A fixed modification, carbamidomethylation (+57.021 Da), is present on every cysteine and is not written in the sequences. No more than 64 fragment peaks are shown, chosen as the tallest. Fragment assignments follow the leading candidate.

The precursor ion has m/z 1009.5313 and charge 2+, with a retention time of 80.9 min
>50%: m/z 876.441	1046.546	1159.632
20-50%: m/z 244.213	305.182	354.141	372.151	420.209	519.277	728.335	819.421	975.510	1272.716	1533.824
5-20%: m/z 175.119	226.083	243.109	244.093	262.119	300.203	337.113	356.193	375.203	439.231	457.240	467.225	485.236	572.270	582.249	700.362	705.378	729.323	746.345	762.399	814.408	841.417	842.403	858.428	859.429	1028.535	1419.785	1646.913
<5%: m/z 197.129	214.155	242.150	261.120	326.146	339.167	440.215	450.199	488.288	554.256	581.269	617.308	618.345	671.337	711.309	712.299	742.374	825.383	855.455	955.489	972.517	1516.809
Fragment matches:
305.182  y_3+ +GTK
420.209  y_4+ +D
519.277  y_5+ +V
618.345  y_6+ +V
705.378  y_7+ +S
762.399  y_8+ +G
819.421  y_9+ +G
876.441  y_10+ +G
975.510  y_11+ +V
1046.546  y_12+ +A
1159.632  y_13+ +L
1272.716  y_14+ +L
1419.785  y_15+ +F
1533.824  y_16+ +N
1646.913  y_17+ +I
244.093  b_2+ +EN
372.151  b_3+ +Q
485.236  b_4+ +I
746.345  b_6+ +NF
859.429  b_7+ +L
972.517  b_8+ +L
858.428  y_10-H2O+
1028.535  y_12-H2O+
1516.809  y_16-NH3+
226.083  b_2-H2O+
354.141  b_3-H2O+
467.225  b_4-H2O+
581.269  b_5-H2O+
582.249  b_5-NH3+
728.335  b_6-H2O+
729.323  b_6-NH3+
841.417  b_7-H2O+
842.403  b_7-NH3+
955.489  b_8-NH3+
457.240  a_4+
214.155  int QI-CO
242.150  int QI
243.109  int NQ
262.119  int NF
356.193  int NQI
375.203  int INF
488.288  int INFL
Hits:
#1 ENQINFLLAVGGGSVVDGTK	high
Modifications: none | Molecular formula: C88H144N24O30 | Mass error: +0.0 ppm | Bonds covered: 16 of 19 | Organism: Entamoeba histolytica | Precursor neutral mass: 2017.048 Da | Residues the ladder does not order: E1-N2, G18-K20

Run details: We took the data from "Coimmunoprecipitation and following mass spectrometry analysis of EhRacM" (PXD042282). Species sampled: Entamoeba histolytica HM-1:IMSS. DSP crosslinking, anti-HA agarose immunoprecipitation, HA-peptide elution; SP3 cleanup, reduction/alkylation, on-bead trypsin digestion; nanoLC C18 reverse-phase, Orbitrap Fusion Lumos DDA with HCD; Mascot/Scaffold search. Sample conditions: strain: HM-1:IMSS; material: trophozoites; genotype: empty vector (pEhEx-HA mock); treatment: DSP crosslinking; medium: BIS medium; extract: anti-HA co-immunoprecipitation eluate. Proteolytic enzyme: trypsin. Mass spectrometer: Orbitrap Fusion Lumos.